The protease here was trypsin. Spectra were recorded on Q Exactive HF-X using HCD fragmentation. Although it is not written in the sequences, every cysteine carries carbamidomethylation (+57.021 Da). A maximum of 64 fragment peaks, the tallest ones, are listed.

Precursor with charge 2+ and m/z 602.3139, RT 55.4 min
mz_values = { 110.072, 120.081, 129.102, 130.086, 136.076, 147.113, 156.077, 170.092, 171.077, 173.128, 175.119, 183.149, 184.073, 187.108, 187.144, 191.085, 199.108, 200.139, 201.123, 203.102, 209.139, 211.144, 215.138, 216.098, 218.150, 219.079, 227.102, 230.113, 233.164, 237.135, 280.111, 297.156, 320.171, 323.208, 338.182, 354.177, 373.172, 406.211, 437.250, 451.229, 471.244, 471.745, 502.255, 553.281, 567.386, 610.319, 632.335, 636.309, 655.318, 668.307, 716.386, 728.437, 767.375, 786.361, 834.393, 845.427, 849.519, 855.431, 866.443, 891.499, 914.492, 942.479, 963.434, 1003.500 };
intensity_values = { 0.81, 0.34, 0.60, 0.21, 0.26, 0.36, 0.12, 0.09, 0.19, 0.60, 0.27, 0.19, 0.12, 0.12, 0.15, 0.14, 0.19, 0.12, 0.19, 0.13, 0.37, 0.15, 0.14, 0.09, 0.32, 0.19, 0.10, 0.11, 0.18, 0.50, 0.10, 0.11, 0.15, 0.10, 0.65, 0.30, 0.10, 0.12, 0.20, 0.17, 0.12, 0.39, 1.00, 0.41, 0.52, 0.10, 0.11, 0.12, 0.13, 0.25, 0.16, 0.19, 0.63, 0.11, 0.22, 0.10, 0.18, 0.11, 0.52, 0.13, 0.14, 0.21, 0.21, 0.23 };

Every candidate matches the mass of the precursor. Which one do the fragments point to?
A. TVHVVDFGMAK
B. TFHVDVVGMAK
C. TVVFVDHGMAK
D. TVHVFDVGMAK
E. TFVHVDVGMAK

A, i.e. TVHVVDFGMAK.

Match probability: 0.99
Fragment matches: imm. H at 110.072; imm. F at 120.081; y1-H2O at 129.102; y1-NH3 at 130.086; y1 at 147.113; a2 at 173.128; y2-H2O at 200.139; b2 at 201.123; internal-VH-CO at 209.139; y2 at 218.150; internal-VH at 237.135; b3-H2O at 320.171; b3 at 338.182; y4 at 406.211; b4 at 437.250; internal-HVVD at 451.229; y9^2 at 502.255; y5 at 553.281; y6 at 668.307; y7 at 767.375; b8 at 855.431; y8 at 866.443; y9 at 1003.500